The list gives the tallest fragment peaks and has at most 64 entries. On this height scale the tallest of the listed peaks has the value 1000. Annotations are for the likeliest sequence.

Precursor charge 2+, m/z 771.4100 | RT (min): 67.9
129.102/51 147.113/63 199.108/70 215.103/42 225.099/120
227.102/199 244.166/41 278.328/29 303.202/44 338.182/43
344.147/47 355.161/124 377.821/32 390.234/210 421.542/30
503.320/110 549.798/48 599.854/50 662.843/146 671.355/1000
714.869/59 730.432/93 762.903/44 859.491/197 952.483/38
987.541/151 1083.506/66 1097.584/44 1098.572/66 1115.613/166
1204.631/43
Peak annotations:
y1-H2O 129.102
y1 147.113
int(PE-CO) 199.108
int(PE) 227.102
y3 303.202
int(PEQ) 355.161
y4 390.234
y5 503.320
y10-NH3^2+ 549.798
y12-NH3^2+ 662.843
y12^2+ 671.355
y13^2+ 714.869
y7 730.432
parent-NH3^2+ 762.903
y8 859.491
y9 987.541
y10-H2O 1097.584
y10-NH3 1098.572
y10 1115.613
Proposed sequence: LSPEQQEQVISGVK
Confidence in the match: near certain
Precursor mass error: -2.7 ppm
Bonds covered: 10 of 13
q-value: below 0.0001
Source protein: Mitochondrial import inner membrane translocase subunit tim-13 (tin-13, O45319)
Precursor neutral mass: 1540.805 Da

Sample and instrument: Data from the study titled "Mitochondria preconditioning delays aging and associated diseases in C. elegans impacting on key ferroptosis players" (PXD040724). The material is from Caenorhabditis elegans. Experimental condition: material: whole worms; extract: tryptic digest of worm lysate. Proteolysis was carried out with trypsin. Spectra from Q Exactive.